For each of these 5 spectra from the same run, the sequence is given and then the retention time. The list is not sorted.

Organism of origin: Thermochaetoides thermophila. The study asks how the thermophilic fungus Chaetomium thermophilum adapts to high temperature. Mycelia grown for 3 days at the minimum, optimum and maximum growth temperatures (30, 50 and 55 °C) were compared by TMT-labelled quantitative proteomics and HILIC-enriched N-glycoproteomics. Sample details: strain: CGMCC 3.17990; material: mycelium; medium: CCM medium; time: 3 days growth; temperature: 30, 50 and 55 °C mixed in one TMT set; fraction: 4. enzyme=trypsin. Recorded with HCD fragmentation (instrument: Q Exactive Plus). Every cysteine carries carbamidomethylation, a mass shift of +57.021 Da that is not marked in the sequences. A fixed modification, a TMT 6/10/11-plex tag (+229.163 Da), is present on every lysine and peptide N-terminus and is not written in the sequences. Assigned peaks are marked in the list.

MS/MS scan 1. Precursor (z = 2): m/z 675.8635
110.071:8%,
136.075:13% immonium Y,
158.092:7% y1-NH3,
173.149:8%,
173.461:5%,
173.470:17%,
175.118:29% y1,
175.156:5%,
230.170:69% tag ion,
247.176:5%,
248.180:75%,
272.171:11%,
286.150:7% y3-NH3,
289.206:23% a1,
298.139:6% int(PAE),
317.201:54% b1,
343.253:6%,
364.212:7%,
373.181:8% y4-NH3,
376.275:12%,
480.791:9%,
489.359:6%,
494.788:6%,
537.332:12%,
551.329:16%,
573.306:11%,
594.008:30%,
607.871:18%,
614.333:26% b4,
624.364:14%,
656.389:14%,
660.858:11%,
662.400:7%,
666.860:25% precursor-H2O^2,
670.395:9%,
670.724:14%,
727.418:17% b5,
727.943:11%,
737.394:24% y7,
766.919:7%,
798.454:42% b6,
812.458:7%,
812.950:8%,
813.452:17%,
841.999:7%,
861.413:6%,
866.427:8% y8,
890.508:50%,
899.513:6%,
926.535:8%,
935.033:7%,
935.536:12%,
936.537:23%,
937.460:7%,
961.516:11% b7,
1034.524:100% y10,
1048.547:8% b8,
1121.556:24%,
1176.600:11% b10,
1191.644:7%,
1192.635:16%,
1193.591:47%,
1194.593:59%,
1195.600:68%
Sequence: SPAELAYSGAR, probability 99%
RT: 15.9 min

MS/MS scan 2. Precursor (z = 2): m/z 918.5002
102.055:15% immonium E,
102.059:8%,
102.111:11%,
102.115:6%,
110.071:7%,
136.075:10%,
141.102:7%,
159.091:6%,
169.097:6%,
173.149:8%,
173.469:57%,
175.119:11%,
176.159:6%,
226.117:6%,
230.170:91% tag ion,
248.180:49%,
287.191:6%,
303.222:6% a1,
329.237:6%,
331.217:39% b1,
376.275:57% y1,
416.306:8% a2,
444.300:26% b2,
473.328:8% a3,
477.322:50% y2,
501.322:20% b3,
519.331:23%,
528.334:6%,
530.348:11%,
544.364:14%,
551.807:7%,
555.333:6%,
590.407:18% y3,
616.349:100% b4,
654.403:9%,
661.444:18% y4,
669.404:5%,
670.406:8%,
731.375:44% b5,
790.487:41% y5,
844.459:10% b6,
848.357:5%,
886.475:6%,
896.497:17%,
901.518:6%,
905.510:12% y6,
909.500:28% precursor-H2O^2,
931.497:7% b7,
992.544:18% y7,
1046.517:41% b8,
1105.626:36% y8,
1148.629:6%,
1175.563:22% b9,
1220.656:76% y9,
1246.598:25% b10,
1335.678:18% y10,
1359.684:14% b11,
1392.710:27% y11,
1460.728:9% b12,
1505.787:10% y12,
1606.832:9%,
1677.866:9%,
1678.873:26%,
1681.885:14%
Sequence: TIGDDLSDEAITK, probability 99%
RT: 21.6 min

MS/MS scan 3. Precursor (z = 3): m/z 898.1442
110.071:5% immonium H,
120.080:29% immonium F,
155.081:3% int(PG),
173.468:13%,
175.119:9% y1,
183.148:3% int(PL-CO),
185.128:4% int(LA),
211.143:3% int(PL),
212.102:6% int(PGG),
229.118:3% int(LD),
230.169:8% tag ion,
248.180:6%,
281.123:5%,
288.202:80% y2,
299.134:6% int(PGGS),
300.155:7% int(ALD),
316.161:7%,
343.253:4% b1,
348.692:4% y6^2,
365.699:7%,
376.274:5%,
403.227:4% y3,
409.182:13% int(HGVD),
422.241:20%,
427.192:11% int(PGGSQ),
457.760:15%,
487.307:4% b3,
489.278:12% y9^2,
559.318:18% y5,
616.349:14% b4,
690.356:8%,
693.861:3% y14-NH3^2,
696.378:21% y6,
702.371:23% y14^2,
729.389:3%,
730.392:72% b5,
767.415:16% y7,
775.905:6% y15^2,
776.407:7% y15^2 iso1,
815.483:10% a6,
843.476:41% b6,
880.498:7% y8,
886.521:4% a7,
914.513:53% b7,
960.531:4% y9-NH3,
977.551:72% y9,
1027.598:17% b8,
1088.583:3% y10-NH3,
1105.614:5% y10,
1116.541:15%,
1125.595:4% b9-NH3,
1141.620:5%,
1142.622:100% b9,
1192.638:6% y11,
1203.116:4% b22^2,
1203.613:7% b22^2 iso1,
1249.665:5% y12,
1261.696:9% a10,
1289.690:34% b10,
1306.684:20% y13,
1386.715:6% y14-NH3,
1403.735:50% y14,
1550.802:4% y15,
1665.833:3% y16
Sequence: LGSENLALDFPGGSQPLAHGVDIR, probability 99%
RT: 28.2 min

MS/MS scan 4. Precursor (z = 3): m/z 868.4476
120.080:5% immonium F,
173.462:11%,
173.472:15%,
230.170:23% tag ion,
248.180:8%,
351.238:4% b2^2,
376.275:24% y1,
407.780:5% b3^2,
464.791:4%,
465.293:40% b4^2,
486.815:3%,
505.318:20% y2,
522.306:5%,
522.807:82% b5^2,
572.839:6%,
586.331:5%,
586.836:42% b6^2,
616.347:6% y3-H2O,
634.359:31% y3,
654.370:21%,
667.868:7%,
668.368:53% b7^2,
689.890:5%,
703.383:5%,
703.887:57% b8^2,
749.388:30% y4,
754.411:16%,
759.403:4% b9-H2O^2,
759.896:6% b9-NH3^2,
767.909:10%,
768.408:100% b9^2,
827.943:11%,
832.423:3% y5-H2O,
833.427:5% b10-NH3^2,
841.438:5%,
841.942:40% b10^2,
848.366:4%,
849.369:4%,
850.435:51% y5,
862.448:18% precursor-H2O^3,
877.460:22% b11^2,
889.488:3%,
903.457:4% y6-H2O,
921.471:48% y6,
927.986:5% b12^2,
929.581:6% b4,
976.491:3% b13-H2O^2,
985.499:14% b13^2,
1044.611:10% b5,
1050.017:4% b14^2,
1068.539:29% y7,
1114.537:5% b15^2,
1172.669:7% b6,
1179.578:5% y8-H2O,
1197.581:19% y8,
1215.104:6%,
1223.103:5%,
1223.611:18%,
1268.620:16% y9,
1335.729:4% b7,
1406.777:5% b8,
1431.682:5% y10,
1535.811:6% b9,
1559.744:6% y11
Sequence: NKLDDQYAEFATDEEK, probability 98%
RT: 21.6 min

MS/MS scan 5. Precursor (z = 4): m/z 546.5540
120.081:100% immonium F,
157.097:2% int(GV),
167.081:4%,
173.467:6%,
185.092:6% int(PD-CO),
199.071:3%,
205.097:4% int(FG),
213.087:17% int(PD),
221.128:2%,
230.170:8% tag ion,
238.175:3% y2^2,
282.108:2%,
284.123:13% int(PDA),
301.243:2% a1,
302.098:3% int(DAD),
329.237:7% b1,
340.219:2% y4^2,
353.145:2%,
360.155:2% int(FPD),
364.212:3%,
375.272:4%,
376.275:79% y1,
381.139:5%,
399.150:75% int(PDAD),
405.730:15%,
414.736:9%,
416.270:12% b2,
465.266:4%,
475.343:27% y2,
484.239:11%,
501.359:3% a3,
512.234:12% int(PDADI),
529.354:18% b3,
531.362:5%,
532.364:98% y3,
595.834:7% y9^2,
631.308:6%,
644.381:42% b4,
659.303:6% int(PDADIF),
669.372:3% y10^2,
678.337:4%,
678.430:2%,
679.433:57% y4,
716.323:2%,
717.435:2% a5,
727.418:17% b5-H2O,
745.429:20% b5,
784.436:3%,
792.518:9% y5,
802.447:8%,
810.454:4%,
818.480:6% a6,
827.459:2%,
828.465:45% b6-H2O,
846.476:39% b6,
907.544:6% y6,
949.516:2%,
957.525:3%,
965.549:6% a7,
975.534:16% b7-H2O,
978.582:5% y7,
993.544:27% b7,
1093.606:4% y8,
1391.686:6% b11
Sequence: VSIDTTFPDADIFGVK, probability 99%
RT: 33.5 min